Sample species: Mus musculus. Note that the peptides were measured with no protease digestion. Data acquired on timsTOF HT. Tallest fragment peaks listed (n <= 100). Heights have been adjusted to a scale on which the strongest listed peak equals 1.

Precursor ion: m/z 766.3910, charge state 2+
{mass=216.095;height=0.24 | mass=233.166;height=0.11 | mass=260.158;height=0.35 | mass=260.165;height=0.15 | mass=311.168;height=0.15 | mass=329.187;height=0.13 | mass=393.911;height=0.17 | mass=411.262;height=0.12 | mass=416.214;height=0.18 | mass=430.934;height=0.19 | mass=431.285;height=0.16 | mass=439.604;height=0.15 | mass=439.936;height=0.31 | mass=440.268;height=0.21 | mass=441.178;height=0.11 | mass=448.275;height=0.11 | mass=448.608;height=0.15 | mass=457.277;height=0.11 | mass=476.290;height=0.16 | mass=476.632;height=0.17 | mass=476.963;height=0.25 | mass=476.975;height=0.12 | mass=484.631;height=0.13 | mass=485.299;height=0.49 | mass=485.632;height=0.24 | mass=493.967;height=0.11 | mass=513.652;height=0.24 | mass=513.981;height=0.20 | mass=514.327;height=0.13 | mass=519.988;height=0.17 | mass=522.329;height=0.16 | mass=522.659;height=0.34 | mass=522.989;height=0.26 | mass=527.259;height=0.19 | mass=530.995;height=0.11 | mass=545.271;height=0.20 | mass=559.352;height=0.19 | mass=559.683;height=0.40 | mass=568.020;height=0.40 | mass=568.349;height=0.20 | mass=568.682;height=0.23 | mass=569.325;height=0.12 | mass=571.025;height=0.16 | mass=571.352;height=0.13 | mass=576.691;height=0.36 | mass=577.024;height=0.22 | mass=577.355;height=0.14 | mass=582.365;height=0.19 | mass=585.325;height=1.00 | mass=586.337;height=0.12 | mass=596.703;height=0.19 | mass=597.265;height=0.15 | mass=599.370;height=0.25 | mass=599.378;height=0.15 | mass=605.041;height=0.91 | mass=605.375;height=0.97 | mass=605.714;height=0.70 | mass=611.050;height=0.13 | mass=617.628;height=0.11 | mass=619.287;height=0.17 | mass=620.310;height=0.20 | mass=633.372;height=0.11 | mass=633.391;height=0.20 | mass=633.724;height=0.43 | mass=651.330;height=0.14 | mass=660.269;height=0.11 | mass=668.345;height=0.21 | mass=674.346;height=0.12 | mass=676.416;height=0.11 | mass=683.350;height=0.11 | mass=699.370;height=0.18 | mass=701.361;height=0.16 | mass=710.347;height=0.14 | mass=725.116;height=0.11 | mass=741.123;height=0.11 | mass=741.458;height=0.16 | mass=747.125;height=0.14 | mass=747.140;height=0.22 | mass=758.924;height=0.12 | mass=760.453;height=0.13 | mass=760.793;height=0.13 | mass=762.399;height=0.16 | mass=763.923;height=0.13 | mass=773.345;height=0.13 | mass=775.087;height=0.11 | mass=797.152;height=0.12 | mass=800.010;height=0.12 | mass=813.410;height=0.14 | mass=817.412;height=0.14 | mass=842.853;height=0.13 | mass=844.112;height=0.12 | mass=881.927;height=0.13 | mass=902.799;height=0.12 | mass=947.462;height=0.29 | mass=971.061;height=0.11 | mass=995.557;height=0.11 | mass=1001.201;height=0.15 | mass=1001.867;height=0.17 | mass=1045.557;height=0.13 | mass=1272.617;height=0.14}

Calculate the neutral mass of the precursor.
Evaluating 2 × (m/z − 1.00728) gives 1530.767 Da.

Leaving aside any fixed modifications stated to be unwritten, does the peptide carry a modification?
The answer is no.

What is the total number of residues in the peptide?
Peptide length = 14 residues.

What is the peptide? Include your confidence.
NTLSFGVNNPDLLQ 99%

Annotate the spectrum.
216.095 = b_2; 260.158 = y_2; 311.168 = b_3-H2O; 329.187 = b_3; 416.214 = b_4; 545.271 = b_5-H2O; 585.325 = y_5; 620.310 = b_6; 699.370 = y_6; 701.361 = b_7-H2O; 813.410 = y_7; 947.462 = b_9; 1272.617 = b_12

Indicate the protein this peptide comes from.
Trypsin-4 (Try4, Q9R0T7), residues 146 to 159 (shared; other genes: 1).

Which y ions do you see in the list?
y2, y5, y6 and y7.